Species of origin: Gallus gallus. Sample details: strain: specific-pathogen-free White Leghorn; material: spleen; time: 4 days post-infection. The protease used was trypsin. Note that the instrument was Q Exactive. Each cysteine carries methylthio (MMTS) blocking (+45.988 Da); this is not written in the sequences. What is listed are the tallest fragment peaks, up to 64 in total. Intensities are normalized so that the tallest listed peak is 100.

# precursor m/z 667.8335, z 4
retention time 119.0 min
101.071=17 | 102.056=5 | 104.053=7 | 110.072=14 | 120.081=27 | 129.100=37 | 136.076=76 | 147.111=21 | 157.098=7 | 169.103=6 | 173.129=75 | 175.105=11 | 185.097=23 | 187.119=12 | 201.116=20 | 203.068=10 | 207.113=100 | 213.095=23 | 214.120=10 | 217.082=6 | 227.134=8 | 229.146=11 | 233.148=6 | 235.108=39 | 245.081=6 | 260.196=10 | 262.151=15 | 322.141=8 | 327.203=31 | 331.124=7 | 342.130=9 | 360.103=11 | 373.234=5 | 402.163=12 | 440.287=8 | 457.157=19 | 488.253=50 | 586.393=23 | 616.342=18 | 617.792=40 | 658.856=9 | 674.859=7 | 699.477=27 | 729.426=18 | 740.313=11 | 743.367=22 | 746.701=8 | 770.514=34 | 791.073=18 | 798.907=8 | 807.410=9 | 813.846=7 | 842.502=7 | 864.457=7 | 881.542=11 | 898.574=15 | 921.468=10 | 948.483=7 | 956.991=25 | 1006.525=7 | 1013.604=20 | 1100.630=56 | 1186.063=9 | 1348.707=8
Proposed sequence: SLPDEDVADIQHTEEFLIKPESR, probability 0.99
Formula: C116H182N30O42; Error: +0.8 ppm; Share of listed intensity explained: 31%; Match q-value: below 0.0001; Taxon: Gallus gallus; Measured neutral mass: 2667.305 Da
Ions assigned: 173.13 (a2), 488.25 (y4), 120.08 (Imm-F), 956.99 (y16++), 457.16 (internal-PDED), 616.34 (y5), 729.43 (y6), 101.07 (Imm-Q), 262.15 (y2), 110.07 (Imm-H), 360.10 (internal-DED), 921.47 (y15++), 342.13 (internal-PDE), 1186.06 (y20++), 807.41 (y13++), 1348.71 (y11), 798.91 (y13-NH3++), 674.86 (y11++), 1006.53 (y17++), 842.50 (y7), 948.48 (y16-NH3++), 102.06 (Imm-E)